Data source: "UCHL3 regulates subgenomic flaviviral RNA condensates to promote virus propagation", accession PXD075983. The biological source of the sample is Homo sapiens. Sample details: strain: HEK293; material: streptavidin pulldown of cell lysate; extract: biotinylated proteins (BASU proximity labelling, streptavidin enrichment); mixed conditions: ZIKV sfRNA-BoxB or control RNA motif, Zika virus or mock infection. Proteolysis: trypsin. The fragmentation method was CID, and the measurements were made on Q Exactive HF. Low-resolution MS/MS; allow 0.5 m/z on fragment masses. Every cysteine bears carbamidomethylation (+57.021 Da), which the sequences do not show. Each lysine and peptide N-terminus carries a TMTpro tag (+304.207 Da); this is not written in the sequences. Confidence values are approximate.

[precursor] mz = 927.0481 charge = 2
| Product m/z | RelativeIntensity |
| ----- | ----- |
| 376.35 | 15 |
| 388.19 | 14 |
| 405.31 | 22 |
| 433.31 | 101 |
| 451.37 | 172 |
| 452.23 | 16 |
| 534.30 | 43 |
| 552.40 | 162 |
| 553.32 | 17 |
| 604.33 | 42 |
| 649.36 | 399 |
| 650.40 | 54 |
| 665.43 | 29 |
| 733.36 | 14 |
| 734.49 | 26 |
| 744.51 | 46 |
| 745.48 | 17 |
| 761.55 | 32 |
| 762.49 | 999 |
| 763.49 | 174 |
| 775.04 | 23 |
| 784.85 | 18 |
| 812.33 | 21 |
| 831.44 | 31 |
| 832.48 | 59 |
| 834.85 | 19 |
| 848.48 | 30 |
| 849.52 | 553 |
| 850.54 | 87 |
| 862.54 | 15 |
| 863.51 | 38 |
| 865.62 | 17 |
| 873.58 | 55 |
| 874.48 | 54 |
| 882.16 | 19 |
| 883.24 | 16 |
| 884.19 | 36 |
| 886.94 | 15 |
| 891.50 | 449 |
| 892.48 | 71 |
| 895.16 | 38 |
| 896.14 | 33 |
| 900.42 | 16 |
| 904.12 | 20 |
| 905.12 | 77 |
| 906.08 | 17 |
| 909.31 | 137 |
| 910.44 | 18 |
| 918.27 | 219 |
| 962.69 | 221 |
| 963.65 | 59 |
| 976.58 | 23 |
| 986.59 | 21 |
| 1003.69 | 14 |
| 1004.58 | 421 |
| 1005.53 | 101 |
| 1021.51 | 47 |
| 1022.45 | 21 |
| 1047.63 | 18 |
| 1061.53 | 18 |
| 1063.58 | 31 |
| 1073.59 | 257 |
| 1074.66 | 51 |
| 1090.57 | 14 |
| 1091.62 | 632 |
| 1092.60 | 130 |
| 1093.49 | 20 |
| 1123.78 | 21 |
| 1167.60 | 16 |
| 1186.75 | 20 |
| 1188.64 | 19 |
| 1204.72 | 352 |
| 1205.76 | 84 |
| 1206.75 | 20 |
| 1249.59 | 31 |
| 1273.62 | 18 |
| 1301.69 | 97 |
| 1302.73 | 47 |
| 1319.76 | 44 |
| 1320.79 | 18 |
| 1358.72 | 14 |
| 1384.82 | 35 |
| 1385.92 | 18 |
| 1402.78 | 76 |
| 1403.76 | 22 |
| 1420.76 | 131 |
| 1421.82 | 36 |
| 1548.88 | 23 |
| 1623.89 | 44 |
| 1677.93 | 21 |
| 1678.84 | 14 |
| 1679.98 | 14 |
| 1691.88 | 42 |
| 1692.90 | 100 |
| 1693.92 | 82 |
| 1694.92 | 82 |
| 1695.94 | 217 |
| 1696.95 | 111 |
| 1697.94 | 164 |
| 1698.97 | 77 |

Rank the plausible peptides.
QTDLELSPLTK (99%)

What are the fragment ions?
a1: 405.31
b1: 433.31
y1: 451.37
y1 isotope: 452.23
b2: 534.30
y2: 552.40
y2 isotope: 553.32
b3: 649.36
b3 isotope: 650.40
y3: 665.43
a4: 734.49
y4 or b4: 762.49
y5-NH3: 832.48
y5: 849.52
y5 isotope: 850.54
a5: 863.51
b5-H2O: 873.58
b5: 891.50
b5 isotope: 892.48
parent-H2O 2+: 918.27
y6: 962.69
y6 isotope: 963.65
a6: 976.58
b6-H2O: 986.59
b6: 1004.58
b6 isotope: 1005.53
a7: 1063.58
b7-H2O: 1073.59
y7 or b7: 1091.62
y8-H2O: 1186.75
b8: 1188.64
y8: 1204.72
y8 isotope: 1205.76
b9: 1301.69
y9: 1319.76
y9 isotope: 1320.79
b10-H2O: 1384.82
b10-H2O isotope: 1385.92
b10: 1402.78
y10: 1420.76
y10 isotope: 1421.82